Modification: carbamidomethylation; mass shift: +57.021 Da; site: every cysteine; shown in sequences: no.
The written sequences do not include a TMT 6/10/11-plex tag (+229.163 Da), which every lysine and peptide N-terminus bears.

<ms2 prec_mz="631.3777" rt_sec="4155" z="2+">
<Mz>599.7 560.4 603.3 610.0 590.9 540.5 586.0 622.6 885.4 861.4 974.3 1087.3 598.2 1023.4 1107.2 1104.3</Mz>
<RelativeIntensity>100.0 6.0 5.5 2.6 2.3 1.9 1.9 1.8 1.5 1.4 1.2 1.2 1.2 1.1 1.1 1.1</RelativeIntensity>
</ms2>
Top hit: M(ox)GINSILLR
Chance of being right: 0.90
Modified residues: oxidation on M1
Elemental formula: C52[13C]4H101N14[15N]O15S
Explained intensity: 0%
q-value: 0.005
Protein: Novel acetylcholine receptor chaperone (TMEM35A, Q53FP2)
Protein's organism: Homo sapiens
Labelled peaks: no ion series assigned

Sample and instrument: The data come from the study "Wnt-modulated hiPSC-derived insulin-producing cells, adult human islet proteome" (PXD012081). organism=Homo sapiens. Conditions of this sample: run type: fraction series; material: hiPSC-derived pancreatic endocrine cells and adult pancreatic islets (mixed in TMT pool); extract: basic pH reversed-phase peptide fraction. Proteins were subjected to digestion with trypsin. Instrument and fragmentation method: Orbitrap Fusion, CID. Fragment m/z values are accurate only to about 0.5.